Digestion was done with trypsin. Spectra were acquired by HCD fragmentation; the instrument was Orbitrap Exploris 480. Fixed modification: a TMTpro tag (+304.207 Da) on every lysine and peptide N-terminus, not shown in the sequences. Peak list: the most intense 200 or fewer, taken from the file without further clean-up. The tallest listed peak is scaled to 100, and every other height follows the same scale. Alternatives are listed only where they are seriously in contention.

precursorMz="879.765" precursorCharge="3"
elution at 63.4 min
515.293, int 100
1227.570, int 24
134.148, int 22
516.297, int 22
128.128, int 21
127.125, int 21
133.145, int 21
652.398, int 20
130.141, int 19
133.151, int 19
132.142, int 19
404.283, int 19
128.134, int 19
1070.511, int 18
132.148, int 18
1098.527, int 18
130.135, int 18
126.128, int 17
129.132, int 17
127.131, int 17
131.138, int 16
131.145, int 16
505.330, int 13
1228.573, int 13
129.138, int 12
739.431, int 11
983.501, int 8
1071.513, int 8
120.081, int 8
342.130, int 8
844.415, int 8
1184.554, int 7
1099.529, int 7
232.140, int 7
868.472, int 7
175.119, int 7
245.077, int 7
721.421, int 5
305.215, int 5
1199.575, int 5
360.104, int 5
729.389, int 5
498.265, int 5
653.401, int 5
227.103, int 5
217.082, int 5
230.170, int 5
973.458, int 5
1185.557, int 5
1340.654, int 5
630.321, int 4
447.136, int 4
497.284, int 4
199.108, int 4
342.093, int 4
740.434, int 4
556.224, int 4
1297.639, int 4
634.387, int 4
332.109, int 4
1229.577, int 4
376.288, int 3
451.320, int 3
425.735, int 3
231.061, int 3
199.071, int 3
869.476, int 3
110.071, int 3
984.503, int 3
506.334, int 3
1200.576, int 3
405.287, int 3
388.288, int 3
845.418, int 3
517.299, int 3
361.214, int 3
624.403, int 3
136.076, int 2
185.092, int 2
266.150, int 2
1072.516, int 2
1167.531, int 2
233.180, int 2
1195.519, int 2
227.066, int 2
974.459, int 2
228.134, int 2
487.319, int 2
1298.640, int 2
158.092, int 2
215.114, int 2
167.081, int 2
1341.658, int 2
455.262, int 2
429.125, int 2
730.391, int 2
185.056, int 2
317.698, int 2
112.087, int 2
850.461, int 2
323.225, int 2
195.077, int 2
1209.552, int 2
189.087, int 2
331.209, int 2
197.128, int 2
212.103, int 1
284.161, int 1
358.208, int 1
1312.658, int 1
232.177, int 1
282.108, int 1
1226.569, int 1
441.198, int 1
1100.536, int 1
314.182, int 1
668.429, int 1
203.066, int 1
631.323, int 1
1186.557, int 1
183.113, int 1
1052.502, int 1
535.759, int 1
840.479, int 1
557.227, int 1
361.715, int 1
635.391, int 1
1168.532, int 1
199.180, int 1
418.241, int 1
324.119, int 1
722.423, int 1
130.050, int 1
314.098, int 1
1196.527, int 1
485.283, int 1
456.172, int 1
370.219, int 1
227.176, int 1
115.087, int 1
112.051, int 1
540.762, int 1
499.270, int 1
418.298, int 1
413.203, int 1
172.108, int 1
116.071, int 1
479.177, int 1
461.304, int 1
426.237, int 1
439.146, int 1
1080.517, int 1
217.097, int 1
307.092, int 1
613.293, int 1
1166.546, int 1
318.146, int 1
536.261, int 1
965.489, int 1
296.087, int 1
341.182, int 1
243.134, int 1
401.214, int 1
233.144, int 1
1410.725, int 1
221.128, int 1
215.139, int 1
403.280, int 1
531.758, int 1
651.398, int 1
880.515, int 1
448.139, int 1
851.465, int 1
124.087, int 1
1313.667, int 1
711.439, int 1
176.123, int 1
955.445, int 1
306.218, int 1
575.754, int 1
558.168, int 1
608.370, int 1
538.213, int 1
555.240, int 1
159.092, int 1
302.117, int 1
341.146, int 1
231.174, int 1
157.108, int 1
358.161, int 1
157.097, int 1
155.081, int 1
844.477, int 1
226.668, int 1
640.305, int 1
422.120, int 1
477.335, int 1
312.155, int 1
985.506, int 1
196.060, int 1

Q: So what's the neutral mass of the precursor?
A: Using (m/z − 1.00728) × 3, the mass is 2636.273 Da.

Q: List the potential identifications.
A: VTFSEDDEIINPEDVDPSVGR, 0.99

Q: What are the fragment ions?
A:
112.087,imm(R-NH3)
120.081,imm(F)
126.128,reporter ion
127.125,reporter ion
127.131,reporter ion
128.128,reporter ion
128.134,reporter ion
129.132,reporter ion
129.138,reporter ion
130.135,reporter ion
130.141,reporter ion
131.138,reporter ion
131.145,reporter ion
132.142,reporter ion
132.148,reporter ion
133.145,reporter ion
133.151,reporter ion
134.148,reporter ion
157.097,VG internal
157.108,y(1)-H2O
158.092,y(1)-NH3
167.081,PS-H2O internal
175.119,y(1)
176.123,y(1) M+1
185.092,PS internal
189.087,SE-CO internal
199.071,SE-H2O internal
199.108,PE-CO internal
199.180,II-CO internal
203.066,DD-CO internal
212.103,NP internal
215.114,y(2)-NH3
215.139,EI-CO internal
217.082,SE internal
227.066,ED-H2O internal
227.103,PE internal
227.176,II internal
228.134,IN internal
231.061,DD internal
232.140,y(2)
233.144,y(2) M+1
243.134,EI internal
245.077,ED internal
266.150,PSV-H2O internal
284.161,PSV internal
305.215,intact tag
306.218,intact tag M+1
312.155,VDP internal
314.098,SED-H2O internal
314.182,y(3)-NH3
324.119,PED-H2O internal
331.209,y(3)
332.109,SED internal
341.146,NPE internal
341.182,PSVG internal
342.093,EDD-H2O internal
342.130,PED internal
358.161,DEI internal
360.104,EDD internal
376.288,a(1)
401.214,y(4)-NH3
404.283,b(1)
405.287,b(1) M+1
418.241,y(4)
441.198,PEDV internal
447.136,SEDD internal
448.139,SEDD internal M+1
456.172,NPED internal
477.335,a(2)
479.177,FSED internal
487.319,b(2)-H2O
497.284,y(5)-H2O
498.265,y(5)-NH3
499.270,y(5)-NH3 M+1
505.330,b(2)
506.334,b(2) M+1
515.293,y(5)
516.297,y(5) M+1
517.299,y(5) M+2
535.759,y(10)(2+)
536.261,y(10)(2+) M+1
556.224,PEDVD internal
557.227,PEDVD internal M+1
613.293,y(6)-NH3
624.403,a(3)
630.321,y(6)
631.323,y(6) M+1
634.387,b(3)-H2O
635.391,b(3)-H2O M+1
652.398,b(3)
653.401,b(3) M+1
711.439,a(4)
721.421,b(4)-H2O
722.423,b(4)-H2O M+1
729.389,y(7)
730.391,y(7) M+1
739.431,b(4)
740.434,b(4) M+1
840.479,a(5)
844.415,y(8)
845.418,y(8) M+1
850.461,b(5)-H2O
851.465,b(5)-H2O M+1
868.472,b(5)
869.476,b(5) M+1
955.445,y(9)-H2O
965.489,b(6)-H2O
973.458,y(9)
974.459,y(9) M+1
983.501,b(6)
984.503,b(6) M+1
985.506,b(6) M+2
1052.502,y(10)-H2O
1070.511,y(10)
1071.513,y(10) M+1
1072.516,y(10) M+2
1080.517,b(7)-H2O
1098.527,b(7)
1099.529,b(7) M+1
1100.536,b(7) M+2
1166.546,y(11)-H2O
1167.531,y(11)-NH3
1168.532,y(11)-NH3 M+1
1184.554,y(11)
1185.557,y(11) M+1
1186.557,y(11) M+2
1199.575,a(8)
1200.576,a(8) M+1
1209.552,b(8)-H2O
1227.570,b(8)
1228.573,b(8) M+1
1229.577,b(8) M+2
1297.639,y(12)
1298.640,y(12) M+1
1312.658,a(9)
1313.667,a(9) M+1
1340.654,b(9)
1341.658,b(9) M+1
1410.725,y(13)

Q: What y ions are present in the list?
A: y1, y2, y3, y4, y5, y6, y7, y8, y9, y10, y11, y12 and y13.